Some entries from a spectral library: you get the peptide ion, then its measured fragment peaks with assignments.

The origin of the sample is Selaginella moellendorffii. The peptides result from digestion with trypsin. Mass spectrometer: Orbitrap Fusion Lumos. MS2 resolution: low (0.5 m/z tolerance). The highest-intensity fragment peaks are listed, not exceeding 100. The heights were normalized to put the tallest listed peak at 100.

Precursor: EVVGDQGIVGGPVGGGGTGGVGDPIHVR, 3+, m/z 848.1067
610.4 6
621.6 8
651.7 6
656.5 7
667.5 13
668.6 16 y15^2
669.6 7
673.3 8
683.6 6
712.2 8
723.7 6
726.1 6
735.3 6
736.5 6 y6
739.0 6
752.5 6
753.7 10
754.7 10
765.9 10
766.9 20
772.4 55 y26^3
773.1 13
777.8 6
780.6 13
781.5 9
782.4 6
783.4 8
784.4 6
786.4 8
791.1 6
793.8 9
794.9 25 y18^2
795.7 25
796.8 8
798.6 10
799.5 11
802.6 6
805.2 6
806.0 6
808.3 7
809.4 7
811.9 6
812.6 7
813.6 6
814.7 10
815.9 9
816.9 16
817.6 7
818.5 12
821.5 11
822.5 10
823.8 100 y19^2
824.8 30
825.7 10
826.8 12
828.0 22
828.9 8
829.8 45
830.8 57
831.7 14
832.4 17
833.1 21
834.4 24
835.6 18
836.7 31
838.8 31
839.7 13
864.4 6
873.3 92 y20^2
874.1 19
879.8 11
894.4 6
897.5 9 b9
929.9 15
943.7 7
952.0 19
958.5 57 y22^2
959.3 18
973.3 6
979.0 8
991.4 6
1000.9 10
1002.0 7
1014.0 13
1016.6 8
1017.4 7
1022.5 20
1023.3 6
1034.8 6
1061.6 6
1066.2 7
1080.0 12
1108.6 51 b12 or y25^2
1109.5 21
1125.7 7
1158.1 26
1158.9 15
1181.8 7
1188.0 6
1189.0 6
Est. probability: 99%

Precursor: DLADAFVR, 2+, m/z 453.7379
175.2 2
183.2 1
201.1 22 a2
202.2 1
229.1 23 b2
230.1 2
255.2 1
274.3 3 y2
300.3 10 b3
301.2 1
339.9 1
396.1 1
397.0 3
415.3 8 b4
416.4 2 b4 M+1
419.2 2
421.4 9 y3
422.4 4
432.7 2
435.5 3
436.2 2
439.0 1
441.6 2
442.8 1
444.1 5
445.0 21 parent-H2O^2
446.3 4
447.3 2
468.4 2
486.3 8 b5
487.3 2 b5 M+1
492.4 12 y4
493.5 2 y4 M+1
544.6 3
567.2 3
568.0 2
580.4 2
588.7 1
606.4 1
607.5 36 y5
608.4 11 y5 M+1
609.2 1
616.5 1
633.5 3 b6
660.6 1
678.5 100 y6
679.5 38 y6 M+1
680.6 1
688.6 3
691.6 2
732.6 4 b7
733.5 2 b7 M+1
Est. probability: 99%